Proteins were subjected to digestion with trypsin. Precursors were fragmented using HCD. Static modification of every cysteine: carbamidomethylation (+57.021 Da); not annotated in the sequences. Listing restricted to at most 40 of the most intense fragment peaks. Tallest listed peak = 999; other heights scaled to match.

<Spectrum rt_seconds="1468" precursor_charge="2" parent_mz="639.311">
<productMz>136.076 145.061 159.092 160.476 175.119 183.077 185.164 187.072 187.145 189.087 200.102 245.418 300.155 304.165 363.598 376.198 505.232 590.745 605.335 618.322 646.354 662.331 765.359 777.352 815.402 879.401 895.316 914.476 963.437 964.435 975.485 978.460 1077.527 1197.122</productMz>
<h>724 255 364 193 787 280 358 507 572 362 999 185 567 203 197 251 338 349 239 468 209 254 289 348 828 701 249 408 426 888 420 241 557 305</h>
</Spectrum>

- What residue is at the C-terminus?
  Arginine [R].

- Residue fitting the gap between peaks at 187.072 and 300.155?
  They sit 113.083 apart, and that matches leucine or isoleucine (L/I) (residue mass 113.084).

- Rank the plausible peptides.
  GEIVNM(ox)LEGSGR (confidence 99%)

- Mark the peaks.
  y1 at 175.119, b2 at 187.072, b3 at 300.155, y4 at 376.198, y5 at 505.232, y6 at 618.322, y7 at 765.359, y8-CH4SO at 815.402, y8 at 879.401, y9-CH4SO at 914.476, y9 at 978.460

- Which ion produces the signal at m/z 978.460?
  Peak m/z 978.460 -> y9: the last 9 residues (VNMLEGSGR), charge 1+.

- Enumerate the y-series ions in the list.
  y1, y4, y5, y6, y7, y8 and y9.

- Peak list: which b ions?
  b2 and b3.